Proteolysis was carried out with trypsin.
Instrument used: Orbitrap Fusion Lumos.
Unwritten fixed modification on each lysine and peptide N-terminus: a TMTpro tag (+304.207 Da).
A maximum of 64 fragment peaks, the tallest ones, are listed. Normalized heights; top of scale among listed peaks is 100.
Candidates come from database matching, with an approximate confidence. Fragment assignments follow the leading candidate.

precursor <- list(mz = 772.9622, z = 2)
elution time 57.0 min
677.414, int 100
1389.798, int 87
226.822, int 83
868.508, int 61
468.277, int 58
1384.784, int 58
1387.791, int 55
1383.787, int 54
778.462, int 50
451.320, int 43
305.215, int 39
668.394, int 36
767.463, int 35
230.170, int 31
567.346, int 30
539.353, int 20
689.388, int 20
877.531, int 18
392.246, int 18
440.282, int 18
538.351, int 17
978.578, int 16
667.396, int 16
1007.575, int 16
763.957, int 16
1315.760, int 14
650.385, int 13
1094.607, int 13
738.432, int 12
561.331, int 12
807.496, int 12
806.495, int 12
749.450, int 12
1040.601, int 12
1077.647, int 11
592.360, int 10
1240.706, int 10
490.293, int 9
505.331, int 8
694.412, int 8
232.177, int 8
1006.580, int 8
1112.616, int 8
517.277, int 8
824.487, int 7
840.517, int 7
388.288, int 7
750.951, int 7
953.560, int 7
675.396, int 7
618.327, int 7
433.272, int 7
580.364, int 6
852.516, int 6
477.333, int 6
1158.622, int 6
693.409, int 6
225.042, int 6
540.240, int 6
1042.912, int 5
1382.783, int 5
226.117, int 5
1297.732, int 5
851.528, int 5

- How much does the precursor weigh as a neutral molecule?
  The value is 1543.910 Da, the product of (m/z − 1.00728) and 2.

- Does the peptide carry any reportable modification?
  Nope.

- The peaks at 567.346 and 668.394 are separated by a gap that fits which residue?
  The interval measures 101.048 and matches threonine (T), residue mass 101.048.

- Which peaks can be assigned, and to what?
  451.32 -> y1 +K; 580.36 -> y2 +E; 677.41 -> y3 +P; 778.46 -> y4 +T; 877.53 -> y5 +V; 978.58 -> y6 +T; 1077.65 -> y7 +V; 468.28 -> b1 +Y; 567.35 -> b2 +V; 668.39 -> b3 +T; 767.46 -> b4 +V; 868.51 -> b5 +T; 1094.61 -> b7 +PE; 650.39 -> b3-H2O; 749.45 -> b4-H2O; 440.28 -> a1; 539.35 -> a2; 840.52 -> a5; 763.96 -> precursor-H2O 2+; 305.22 -> tag ion

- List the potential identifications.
  YVTVTPEK [confident]
Probable co-eluting peptide: SISTIAESK (2+, m/z 772.46): 505.33 -> b2; 538.35 -> y2; 592.36 -> b3; 667.40 -> y3; 693.41 -> b4; 738.43 -> y4; 806.50 -> b5; 1006.58 -> b7